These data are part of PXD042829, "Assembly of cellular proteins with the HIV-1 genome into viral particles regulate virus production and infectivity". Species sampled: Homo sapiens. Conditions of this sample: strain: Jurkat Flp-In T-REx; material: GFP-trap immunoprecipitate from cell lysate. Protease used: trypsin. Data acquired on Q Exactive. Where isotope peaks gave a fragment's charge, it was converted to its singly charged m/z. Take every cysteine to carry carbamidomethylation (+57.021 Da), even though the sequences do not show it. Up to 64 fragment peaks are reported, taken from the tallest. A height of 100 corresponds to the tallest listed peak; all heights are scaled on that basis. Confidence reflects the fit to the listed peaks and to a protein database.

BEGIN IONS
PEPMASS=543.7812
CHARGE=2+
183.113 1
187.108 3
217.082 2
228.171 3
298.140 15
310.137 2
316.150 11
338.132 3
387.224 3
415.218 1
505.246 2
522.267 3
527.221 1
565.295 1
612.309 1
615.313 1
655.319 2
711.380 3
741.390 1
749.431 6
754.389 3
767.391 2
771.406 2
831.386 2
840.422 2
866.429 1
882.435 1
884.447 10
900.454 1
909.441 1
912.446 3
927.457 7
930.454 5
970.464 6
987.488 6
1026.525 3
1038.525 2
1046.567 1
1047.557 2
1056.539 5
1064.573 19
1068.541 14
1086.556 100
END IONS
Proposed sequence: VSEVKPSYR + a sodium ion in place of a proton (+21.982 Da) (site open) (confidence 40%)
Observed mass: 1085.548 Da
Assignments: 1086.556 [p] | 884.447 [a8] | 749.431 [y6] | 970.464 [y8-NH3] | 987.488 [y8] | 522.267 [y4] | 338.132 [b3] | 912.446 [b8] | 187.108 [b2] | 505.246 [y4-NH3] | 310.137 [a3] | 565.295 [b5] | 900.454 [y7]